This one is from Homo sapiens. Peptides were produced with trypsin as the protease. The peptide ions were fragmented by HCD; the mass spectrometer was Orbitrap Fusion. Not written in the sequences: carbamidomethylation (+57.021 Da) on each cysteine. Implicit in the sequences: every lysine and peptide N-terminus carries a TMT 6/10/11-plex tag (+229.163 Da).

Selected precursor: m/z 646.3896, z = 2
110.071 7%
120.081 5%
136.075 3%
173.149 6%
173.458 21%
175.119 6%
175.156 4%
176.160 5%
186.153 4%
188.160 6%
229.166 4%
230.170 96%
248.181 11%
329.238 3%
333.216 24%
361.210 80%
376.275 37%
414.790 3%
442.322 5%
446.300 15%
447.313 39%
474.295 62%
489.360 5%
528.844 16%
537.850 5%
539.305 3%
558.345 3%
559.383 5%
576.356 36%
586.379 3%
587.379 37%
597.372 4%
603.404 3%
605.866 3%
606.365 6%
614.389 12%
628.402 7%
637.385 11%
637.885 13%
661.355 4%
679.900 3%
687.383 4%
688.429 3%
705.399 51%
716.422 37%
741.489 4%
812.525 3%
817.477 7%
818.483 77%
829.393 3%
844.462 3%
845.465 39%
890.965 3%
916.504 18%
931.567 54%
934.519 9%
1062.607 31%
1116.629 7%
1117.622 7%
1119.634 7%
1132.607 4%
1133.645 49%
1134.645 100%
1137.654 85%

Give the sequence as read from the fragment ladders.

The precursor appears at m/z 646.3896 with charge 2+; its neutral mass is 1290.765 Da.

The y ladder begins at 19.018 (water plus a proton) and is read from the C-terminus:
y1 376.275: +357.257 = K(+229.16)
y2 447.313: +71.038 = A
y3 576.356: +129.043 = E
y4 705.399: +129.043 = E
y5 818.483: +113.084 = L/I
y6 931.567: +113.084 = L/I
The last y ion falls 360.20 short of MH+, which corresponds to M with the terminal +229.16

We read the b series from the N-terminus, starting from a proton (1.007):
b1 361.210: +360.203 = M with the terminal +229.16
b2 474.295: +113.085 = L/I
b3 587.379: +113.084 = L/I
b4 716.422: +129.043 = E
b5 845.465: +129.043 = E
b6 916.504: +71.039 = A
The last b ion falls 357.26 short of MH+ minus water, which corresponds to K(+229.16)

The sequence assigned to this spectrum is MIIEEAK, and its computed mass is 1290.762 Da. The ladders do not distinguish L from I.

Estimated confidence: 98%
Matched peaks: 230.170 = whole tag, 333.216 = a1, 361.210 = b1, 376.275 = y1, 446.300 = a2, 447.313 = y2, 474.295 = b2, 558.345 = y3-18, 559.383 = a3, 576.356 = y3, 587.379 = b3, 637.385 = precursor-18^2, 637.885 = precursor-18^2 iso1, 687.383 = y4-18, 688.429 = a4, 705.399 = y4, 716.422 = b4, 818.483 = y5, 845.465 = b5, 916.504 = b6, 931.567 = y6